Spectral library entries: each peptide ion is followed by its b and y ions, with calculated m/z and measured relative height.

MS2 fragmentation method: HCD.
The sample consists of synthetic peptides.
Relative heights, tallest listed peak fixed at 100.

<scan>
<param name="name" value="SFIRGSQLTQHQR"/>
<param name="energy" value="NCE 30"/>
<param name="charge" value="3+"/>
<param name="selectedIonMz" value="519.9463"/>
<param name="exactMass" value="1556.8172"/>
<mz>175.119 220.622 235.108 284.651 303.178 324.677 335.175 388.706 391.717 440.236 445.248 495.772 504.293 527.773 561.314 568.295 605.824 628.331 648.346 662.366 669.343 692.360 735.900 776.405 782.427 889.489 990.537 1118.595</mz>
<relInt>14 18 18 3 32 2 24 14 8 72 8 18 6 6 2 86 11 8 12 48 100 7 7 100 24 39 12 17</relInt>
<ann>"y1+" "y3++" "b2+" "y4++" "y2+" "b6++" "y5++" "b7++" "y6++" "y3+" "b8++" "b9++" "b4+" "y9++" "b5+" "y4+" "y10++" "b11++" "b6+" "y11++" "y5+" "b12++" "y12++" "b7+" "y6+" "b8+" "b9+" "b10+"</ann>
</scan>

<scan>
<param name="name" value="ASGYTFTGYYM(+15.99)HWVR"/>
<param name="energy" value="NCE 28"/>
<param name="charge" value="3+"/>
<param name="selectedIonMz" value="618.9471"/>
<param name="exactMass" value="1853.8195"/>
<mz>159.076 175.119 216.098 274.187 454.216 460.267 535.747 564.258 597.326 614.782 688.316 738.840 744.361 820.372 840.861 848.882 892.398 907.424 1070.488 1127.509 1228.557 1375.625</mz>
<relInt>37 27 3 14 6 20 6 24 19 86 74 100 16 16 10 42 15 20 8 28 28 6</relInt>
<ann>"b2+" "y1+" "b3+" "y2+" "y6++" "y3+" "y7++" "y8++" "y4+" "y9++" "y10++" "y11++" "y5+" "y12++" "b14++" "y13++" "y14++" "y6+" "y7+" "y8+" "y9+" "y10+"</ann>
</scan>

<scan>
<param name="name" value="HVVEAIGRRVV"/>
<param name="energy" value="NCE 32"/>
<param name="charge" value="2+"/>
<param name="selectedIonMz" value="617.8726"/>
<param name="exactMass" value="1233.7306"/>
<mz>118.086 237.135 336.203 373.256 385.753 450.275 465.246 499.809 509.799 529.357 536.283 549.343 559.333 586.378 649.367 699.462 770.500 862.489 899.542 998.611 1097.679</mz>
<relInt>1 100 16 12 16 3 21 18 45 3 11 20 19 5 7 5 24 4 11 45 9</relInt>
<ann>"y1+" "b2+" "b3+" "y3+" "y7++" "y8++" "b4+" "y9++" "b9++" "y4+" "b5+" "y10++" "b10++" "y5+" "b6+" "y6+" "y7+" "b8+" "y8+" "y9+" "y10+"</ann>
</scan>

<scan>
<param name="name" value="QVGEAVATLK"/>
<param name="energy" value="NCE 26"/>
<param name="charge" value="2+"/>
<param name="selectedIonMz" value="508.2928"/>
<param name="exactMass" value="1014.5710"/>
<mz>147.113 228.134 260.197 361.245 394.729 432.282 531.350 602.387 731.430 788.451 887.520</mz>
<relInt>10 17 7 13 7 37 30 73 7 100 7</relInt>
<ann>"y1+" "b2+" "y2+" "y3+" "y8++" "y4+" "y5+" "y6+" "y7+" "y8+" "y9+"</ann>
</scan>

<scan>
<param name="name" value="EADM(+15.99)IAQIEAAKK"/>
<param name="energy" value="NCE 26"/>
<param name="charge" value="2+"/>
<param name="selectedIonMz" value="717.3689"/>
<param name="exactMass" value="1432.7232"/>
<mz>147.113 201.087 275.208 316.114 346.245 417.282 463.149 546.325 559.816 576.233 617.329 647.271 652.848 659.409 775.329 787.467 858.504 888.413 971.588 1088.493 1159.530 1233.651</mz>
<relInt>17 9 9 9 9 20 17 23 23 14 51 6 17 26 6 31 100 6 31 3 6 3</relInt>
<ann>"y1+" "b2+" "y2+" "b3+" "y3+" "y4+" "b4+" "y5+" "y10++" "b5+" "y11++" "b6+" "y12++" "y6+" "b7+" "y7+" "y8+" "b8+" "y9+" "b10+" "b11+" "y11+"</ann>
</scan>

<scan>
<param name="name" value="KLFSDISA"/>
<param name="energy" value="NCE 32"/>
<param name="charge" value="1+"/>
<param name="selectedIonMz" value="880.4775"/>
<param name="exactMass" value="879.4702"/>
<mz>177.087 242.186 389.255 476.287 591.314 639.298 704.398 791.430</mz>
<relInt>6 12 36 19 100 5 92 24</relInt>
<ann>"y2+" "b2+" "b3+" "b4+" "b5+" "y6+" "b6+" "b7+"</ann>
</scan>

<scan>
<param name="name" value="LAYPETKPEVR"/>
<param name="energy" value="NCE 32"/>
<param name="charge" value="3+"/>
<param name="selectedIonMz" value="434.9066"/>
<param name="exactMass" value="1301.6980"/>
<mz>175.119 185.128 250.645 274.187 314.692 365.216 403.230 429.738 478.264 500.283 559.796 595.314 628.378 729.425 858.468 955.521</mz>
<relInt>7 17 3 27 2 5 2 6 100 54 14 2 12 39 21 19</relInt>
<ann>"y1+" "b2+" "y4++" "y2+" "y5++" "y6++" "y3+" "y7++" "y8++" "y4+" "y9++" "y10++" "y5+" "y6+" "y7+" "y8+"</ann>
</scan>

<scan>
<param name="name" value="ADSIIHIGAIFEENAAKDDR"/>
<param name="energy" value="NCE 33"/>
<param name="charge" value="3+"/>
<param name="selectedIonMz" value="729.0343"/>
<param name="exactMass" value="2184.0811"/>
<mz>175.119 187.071 274.103 290.146 302.656 338.175 387.187 395.196 405.173 439.740 459.717 500.271 524.239 533.268 597.773 604.305 637.330 654.315 675.342 689.833 698.859 718.344 750.414 774.886 789.385 791.399 807.436 843.416 878.473 899.958 918.428 948.479 991.557 1000.016 1047.470 1138.625 1194.539 1267.668 1307.623 1378.660 1396.711 1435.681 1548.765</mz>
<relInt>46 19 41 100 5 10 31 13 25 2 11 9 10 26 22 61 41 9 34 3 3 46 36 26 53 9 15 53 55 14 42 5 44 2 39 13 39 7 7 3 6 21 7</relInt>
<ann>"y1+" "b2+" "b3+" "y2+" "y5++" "y6++" "b4+" "y7++" "y3+" "b9++" "y8++" "b5+" "y9++" "y4+" "y10++" "y5+" "b6+" "y11++" "y6+" "y12++" "b13++" "y13++" "b7+" "y14++" "y7+" "b15++" "b8+" "y15++" "b9+" "y16++" "y8+" "b18++" "b10+" "y18++" "y9+" "b11+" "y10+" "b12+" "y11+" "y12+" "b13+" "y13+" "y14+"</ann>
</scan>

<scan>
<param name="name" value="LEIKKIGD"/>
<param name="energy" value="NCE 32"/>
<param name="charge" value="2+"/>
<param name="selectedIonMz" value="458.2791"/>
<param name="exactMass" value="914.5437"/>
<mz>134.045 191.066 243.134 280.674 304.150 337.216 356.218 363.250 391.760 401.737 432.245 560.340 612.408 673.424 725.492 802.467</mz>
<relInt>13 22 96 1 6 40 4 3 3 24 74 85 25 100 8 34</relInt>
<ann>"y1+" "y2+" "b2+" "y5++" "y3+" "y6++" "b3+" "b6++" "b7++" "y7++" "y4+" "y5+" "b5+" "y6+" "b6+" "y7+"</ann>
</scan>

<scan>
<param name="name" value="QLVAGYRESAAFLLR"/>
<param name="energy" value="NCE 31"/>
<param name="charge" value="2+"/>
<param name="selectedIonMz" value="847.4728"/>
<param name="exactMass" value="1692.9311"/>
<mz>175.119 242.150 288.203 341.218 401.287 412.255 469.277 538.280 548.355 573.799 613.338 619.393 641.849 647.333 677.367 690.430 703.875 726.902 777.462 783.444 788.441 906.504 917.484 1004.516 1075.553 1146.590 1293.659 1406.743 1519.827</mz>
<relInt>100 44 11 28 7 4 2 3 4 15 3 6 6 11 6 5 5 6 21 4 7 17 6 3 5 12 15 11 22</relInt>
<ann>"y1+" "b2+" "y2+" "b3+" "y3+" "b4+" "b5+" "b10++" "y4+" "b11++" "y10++" "y5+" "y11++" "b12++" "y12++" "y6+" "b13++" "y13++" "y7+" "y14++" "b7+" "y8+" "b8+" "b9+" "b10+" "b11+" "b12+" "b13+" "b14+"</ann>
</scan>

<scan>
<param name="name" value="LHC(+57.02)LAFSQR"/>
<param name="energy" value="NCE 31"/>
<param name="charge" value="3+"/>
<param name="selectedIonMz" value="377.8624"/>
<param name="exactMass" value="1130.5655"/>
<mz>175.119 195.608 251.150 303.178 390.210 411.181 524.265 537.278 595.302 608.315</mz>
<relInt>32 1 55 17 100 81 23 85 14 9</relInt>
<ann>"y1+" "y3++" "b2+" "y2+" "y3+" "b3+" "b4+" "y4+" "b5+" "y5+"</ann>
</scan>